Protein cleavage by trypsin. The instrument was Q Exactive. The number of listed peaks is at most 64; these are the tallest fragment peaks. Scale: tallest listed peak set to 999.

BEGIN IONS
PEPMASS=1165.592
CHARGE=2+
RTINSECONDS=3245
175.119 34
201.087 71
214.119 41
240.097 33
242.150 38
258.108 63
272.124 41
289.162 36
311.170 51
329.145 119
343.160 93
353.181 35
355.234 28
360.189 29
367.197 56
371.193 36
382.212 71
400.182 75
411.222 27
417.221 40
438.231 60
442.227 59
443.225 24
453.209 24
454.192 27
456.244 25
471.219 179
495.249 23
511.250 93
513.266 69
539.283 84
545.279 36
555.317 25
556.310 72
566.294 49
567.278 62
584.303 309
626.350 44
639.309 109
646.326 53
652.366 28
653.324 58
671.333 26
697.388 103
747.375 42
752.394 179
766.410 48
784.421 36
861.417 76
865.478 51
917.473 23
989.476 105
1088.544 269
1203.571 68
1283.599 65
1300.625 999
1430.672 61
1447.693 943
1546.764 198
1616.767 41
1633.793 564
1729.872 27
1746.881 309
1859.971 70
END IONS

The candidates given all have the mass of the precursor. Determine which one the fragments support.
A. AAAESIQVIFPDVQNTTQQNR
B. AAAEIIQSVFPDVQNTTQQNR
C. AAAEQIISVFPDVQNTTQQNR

C: AAAEQIISVFPDVQNTTQQNR. b and y ions matched to peaks: 15 for A, 19 for B and 22 for C.

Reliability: 99%
Ion assignments: [(175.119, "y1"), (289.162, "y2"), (417.221, "y3"), (545.279, "y4"), (646.326, "y5"), (747.375, "y6"), (861.417, "y7"), (989.476, "y8"), (1088.544, "y9"), (1203.571, "y10"), (1300.625, "y11"), (1447.693, "y12"), (1546.764, "y13"), (1633.793, "y14"), (1746.881, "y15"), (1859.971, "y16"), (214.119, "b3"), (343.160, "b4"), (471.219, "b5"), (584.303, "b6"), (697.388, "b7"), (784.421, "b8"), (1283.599, "y11-NH3"), (1430.672, "y12-NH3"), (1616.767, "y14-NH3"), (453.209, "b5-H2O"), (454.192, "b5-NH3"), (566.294, "b6-H2O"), (567.278, "b6-NH3"), (766.410, "b8-H2O"), (865.478, "b9-H2O"), (443.225, "a5"), (556.310, "a6"), (201.087, "internal-AE"), (240.097, "internal-EQ-H2O"), (242.150, "internal-QI"), (258.108, "internal-EQ"), (272.124, "internal-AAE"), (329.145, "internal-AEQ"), (353.181, "internal-EQI-H2O"), (355.234, "internal-QII"), (371.193, "internal-EQI"), (400.182, "internal-AAEQ"), (442.227, "internal-AEQI")]